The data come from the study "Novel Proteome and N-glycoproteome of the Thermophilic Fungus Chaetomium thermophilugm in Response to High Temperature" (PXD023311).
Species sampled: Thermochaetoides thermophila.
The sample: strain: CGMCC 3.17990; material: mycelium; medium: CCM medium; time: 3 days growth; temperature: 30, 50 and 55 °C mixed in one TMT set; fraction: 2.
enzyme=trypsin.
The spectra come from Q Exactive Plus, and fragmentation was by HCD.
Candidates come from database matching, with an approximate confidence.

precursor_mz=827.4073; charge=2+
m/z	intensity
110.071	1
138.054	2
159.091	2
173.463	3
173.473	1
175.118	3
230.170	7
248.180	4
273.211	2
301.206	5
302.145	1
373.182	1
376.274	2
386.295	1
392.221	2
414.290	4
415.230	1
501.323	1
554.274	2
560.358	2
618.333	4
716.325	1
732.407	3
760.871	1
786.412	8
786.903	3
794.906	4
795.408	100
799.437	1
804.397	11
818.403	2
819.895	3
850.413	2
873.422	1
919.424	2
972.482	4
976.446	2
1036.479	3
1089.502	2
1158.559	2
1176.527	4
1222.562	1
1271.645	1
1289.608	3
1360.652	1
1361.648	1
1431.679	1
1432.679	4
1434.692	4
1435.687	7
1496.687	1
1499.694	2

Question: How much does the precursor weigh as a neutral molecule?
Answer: 1652.800 Da [(m/z − 1.00728) × 2].

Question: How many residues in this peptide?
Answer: Its length is 13 residues.

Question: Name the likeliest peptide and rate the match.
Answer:
#1 (+229.16)-ALSSM(+15.99)DGEWLGSR	0.99

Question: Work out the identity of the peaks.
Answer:
m/z 795.41: p-CH4SO^2+
m/z 804.40: y(7)
m/z 786.41: b(6)-CH4SO
m/z 230.17: tag ion
m/z 301.21: b(1)
m/z 972.48: b(8)-CH4SO
m/z 1176.53: y(11)-CH4SO
m/z 414.29: b(2)
m/z 618.33: y(5)
m/z 1289.61: y(12)-CH4SO
m/z 175.12: y(1)
m/z 1036.48: b(8)
m/z 850.41: b(6)
m/z 159.09: imm. W
m/z 818.40: p-H2O^2+
m/z 919.42: y(8)
m/z 1158.56: b(9)-CH4SO
m/z 273.21: a(1)
m/z 501.32: b(3)
m/z 386.30: a(2)
m/z 302.15: y(3)-NH3
m/z 1222.56: b(9)
m/z 415.23: y(4)-NH3
m/z 1271.65: b(10)-CH4SO

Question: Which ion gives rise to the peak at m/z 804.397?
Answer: At m/z 804.397 the ion is y(7), which denotes the last 7 residues (GEWLGSR), charge 1+.